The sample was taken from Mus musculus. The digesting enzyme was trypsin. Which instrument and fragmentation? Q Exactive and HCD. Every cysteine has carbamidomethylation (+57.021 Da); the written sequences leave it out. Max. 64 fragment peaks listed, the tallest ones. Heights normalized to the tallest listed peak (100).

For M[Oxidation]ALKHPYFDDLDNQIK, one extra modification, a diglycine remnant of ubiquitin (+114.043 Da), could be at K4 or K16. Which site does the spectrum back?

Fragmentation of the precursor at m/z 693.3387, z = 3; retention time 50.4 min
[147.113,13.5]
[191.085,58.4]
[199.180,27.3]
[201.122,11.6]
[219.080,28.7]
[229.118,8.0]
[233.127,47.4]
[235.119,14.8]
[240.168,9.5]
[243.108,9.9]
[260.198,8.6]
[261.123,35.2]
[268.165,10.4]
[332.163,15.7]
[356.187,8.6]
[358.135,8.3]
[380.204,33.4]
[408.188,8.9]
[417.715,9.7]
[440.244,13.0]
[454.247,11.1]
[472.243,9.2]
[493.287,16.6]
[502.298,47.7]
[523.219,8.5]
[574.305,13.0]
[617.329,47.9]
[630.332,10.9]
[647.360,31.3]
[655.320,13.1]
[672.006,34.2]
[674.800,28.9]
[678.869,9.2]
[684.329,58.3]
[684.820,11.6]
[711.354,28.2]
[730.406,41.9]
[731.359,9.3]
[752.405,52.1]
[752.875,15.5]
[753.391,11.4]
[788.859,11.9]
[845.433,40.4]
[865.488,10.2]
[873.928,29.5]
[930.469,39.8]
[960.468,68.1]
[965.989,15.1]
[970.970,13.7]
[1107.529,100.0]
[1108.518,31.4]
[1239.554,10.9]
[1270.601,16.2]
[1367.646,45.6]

Answer: K4 (M[Oxidation]ALK[GG]HPYFDDLDNQIK). A modification at K4 accounts for y11++ at 684.329, y8 at 960.468 and y9 at 1107.529, whereas one at K16 does not.

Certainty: 0.99
Annotated peaks:
ion	m/z
y1	147.11
a2	191.09
int DL-CO	201.12
b2	219.08
int DL	229.12
int PY-CO	233.13
int HP	235.12
int NQ	243.11
y2	260.20
int PY	261.12
b3-CH4SO	268.17
b3	332.16
b5++	356.19
int DNQ	358.14
int K[GG]H	380.20
int LK[GG]H	493.29
y4	502.30
int PYFD	523.22
b4	574.31
y5	617.33
b5-CH4SO	647.36
prec-CH4SO+++	672.01
b10++	674.80
y11++	684.33
b5	711.35
y6	730.41
b11++	731.36
b12++	788.86
y7	845.43
y13++	873.93
y14++	930.47
y8	960.47
y15++	965.99
y9	1107.53
y10	1270.60
y11	1367.65